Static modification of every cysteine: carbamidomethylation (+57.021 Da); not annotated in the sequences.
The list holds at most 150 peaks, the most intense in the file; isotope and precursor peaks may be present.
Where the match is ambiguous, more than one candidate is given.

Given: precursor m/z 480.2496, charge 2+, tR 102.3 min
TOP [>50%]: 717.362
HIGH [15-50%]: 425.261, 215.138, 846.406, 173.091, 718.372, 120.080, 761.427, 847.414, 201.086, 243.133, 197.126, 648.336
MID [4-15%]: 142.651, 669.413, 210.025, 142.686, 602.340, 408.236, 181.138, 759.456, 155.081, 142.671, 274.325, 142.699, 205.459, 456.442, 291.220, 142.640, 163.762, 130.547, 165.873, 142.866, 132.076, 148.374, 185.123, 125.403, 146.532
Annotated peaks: y(1) (181.138); y(3) (425.261); y(5) (717.362); y(6) (846.406); b(2) (243.133); y(3)-NH3 (408.236); a(2) (215.138); Imm-F (120.080); y(5) 13C (718.372); y(6) 13C (847.414)
Match: IEYEPFR[Label:13C(6)]
Confidence in the match: 95%
PTMs: a heavy SILAC label on R7
Molecular formula: C39[13C]6H64N10O13
Theoretical neutral mass: 958.4856 Da
Intensity explained: 50%
Cleavages seen: 4 of 6
Taxon: Homo sapiens
Observed mass: 958.485 Da

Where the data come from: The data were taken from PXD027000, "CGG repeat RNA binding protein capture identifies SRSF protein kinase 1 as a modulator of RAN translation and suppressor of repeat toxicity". Source organism: Homo sapiens. Protease for the digest: trypsin. The instrument was Orbitrap Fusion, and the fragmentation method was HCD.